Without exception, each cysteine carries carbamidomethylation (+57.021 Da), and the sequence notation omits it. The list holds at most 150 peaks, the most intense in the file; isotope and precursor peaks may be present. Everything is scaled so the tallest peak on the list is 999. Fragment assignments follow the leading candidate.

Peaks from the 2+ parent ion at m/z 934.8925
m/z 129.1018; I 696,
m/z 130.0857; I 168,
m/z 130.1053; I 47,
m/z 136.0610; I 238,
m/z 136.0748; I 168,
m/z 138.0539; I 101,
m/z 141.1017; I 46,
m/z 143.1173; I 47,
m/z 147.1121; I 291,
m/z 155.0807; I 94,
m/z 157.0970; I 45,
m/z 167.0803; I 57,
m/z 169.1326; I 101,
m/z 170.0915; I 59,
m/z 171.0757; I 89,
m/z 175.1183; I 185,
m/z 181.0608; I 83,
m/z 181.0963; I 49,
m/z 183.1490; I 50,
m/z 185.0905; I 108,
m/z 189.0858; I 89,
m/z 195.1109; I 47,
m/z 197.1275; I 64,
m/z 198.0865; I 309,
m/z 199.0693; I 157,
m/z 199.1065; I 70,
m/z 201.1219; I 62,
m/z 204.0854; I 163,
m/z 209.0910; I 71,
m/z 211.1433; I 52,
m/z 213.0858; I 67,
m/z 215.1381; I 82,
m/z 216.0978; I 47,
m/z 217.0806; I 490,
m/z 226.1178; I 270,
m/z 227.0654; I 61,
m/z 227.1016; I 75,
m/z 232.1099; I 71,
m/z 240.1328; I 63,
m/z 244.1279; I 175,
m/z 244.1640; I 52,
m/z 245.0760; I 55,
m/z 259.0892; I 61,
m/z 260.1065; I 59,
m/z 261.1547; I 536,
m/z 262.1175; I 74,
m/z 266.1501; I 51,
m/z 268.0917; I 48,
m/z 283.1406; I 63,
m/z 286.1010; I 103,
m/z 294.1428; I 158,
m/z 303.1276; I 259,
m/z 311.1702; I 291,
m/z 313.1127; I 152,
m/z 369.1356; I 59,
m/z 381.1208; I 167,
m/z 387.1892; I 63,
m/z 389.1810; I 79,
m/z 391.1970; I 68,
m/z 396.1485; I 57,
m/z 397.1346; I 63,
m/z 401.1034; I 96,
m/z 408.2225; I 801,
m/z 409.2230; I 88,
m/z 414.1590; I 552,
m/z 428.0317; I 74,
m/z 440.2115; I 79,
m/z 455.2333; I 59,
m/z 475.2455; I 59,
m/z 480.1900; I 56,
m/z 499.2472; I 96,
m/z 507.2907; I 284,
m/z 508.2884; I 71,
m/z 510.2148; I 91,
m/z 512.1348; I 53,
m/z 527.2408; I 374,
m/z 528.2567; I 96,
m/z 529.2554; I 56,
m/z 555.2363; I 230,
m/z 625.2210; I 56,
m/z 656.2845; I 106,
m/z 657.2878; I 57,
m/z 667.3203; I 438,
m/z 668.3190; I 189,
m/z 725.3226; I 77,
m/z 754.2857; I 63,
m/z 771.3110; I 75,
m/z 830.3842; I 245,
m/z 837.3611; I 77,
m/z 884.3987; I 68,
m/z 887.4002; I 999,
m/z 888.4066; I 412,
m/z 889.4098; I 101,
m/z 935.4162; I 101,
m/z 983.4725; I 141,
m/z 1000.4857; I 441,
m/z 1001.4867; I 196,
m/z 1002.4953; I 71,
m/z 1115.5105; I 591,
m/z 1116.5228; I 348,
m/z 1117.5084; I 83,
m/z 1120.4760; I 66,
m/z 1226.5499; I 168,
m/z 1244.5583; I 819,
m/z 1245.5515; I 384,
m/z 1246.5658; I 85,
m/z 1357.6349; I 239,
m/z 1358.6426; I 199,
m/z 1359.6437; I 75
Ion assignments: y1 (147.1121); y2 (261.1547); y3 (408.2225); y4 (507.2907); y5 (667.3203); y6 (830.3842); y7 (887.4002); y8 (1000.4857); y9 (1115.5105); y10 (1244.5583); y11 (1357.6349); b2 (217.0806); b4 (512.1348); b5 (625.2210); y1-H2O (129.1018); y1-NH3 (130.0857); y2-NH3 (244.1279); y3-NH3 (391.1970); y10-H2O (1226.5499); b2-H2O (199.0693); b3-H3PO4 (286.1010); b4-H3PO4 (414.1590); b5-H3PO4 (527.2408); b6-H3PO4 (656.2845); b7-H3PO4 (771.3110); b8-H3PO4 (884.3987); a2 (189.0858); int. ED-H2O (227.0654); int. CV-CO (232.1099); int. ED (245.0760); int. CV (260.1065); int. FN (262.1175); int. GYC (381.1208); int. GYCV (480.1900); Imm-Y (136.0748); y1-H2O 13C (130.1053); y3 13C (409.2230); b6-H3PO4 13C (657.2878); y5 13C (668.3190); y7 13C (888.4066); y7 13C2 (889.4098); y8 13C (1001.4867); y8 13C2 (1002.4953); y9 13C (1116.5228); y10 13C (1245.5515); y10 13C2 (1246.5658); y11 13C (1358.6426); y11 13C2 (1359.6437)
Leading candidate: TDS[Phospho]QLEDLGYCVFNK [fairly confident, 95%]
Molecular formula: C77H118N19O31PS
Mass error: +0.3 ppm
Measured neutral mass: 1867.770 Da

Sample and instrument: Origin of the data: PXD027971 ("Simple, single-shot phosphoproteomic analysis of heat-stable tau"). The study covers Macaca mulatta and Rattus norvegicus. Sample details: material: dorsolateral prefrontal cortex; time: 28.6 years of age; age group: aged; extract: heat-stable fraction, TiO2 phosphopeptide enrichment. Peptides were generated by digestion with trypsin. Recorded on Q Exactive.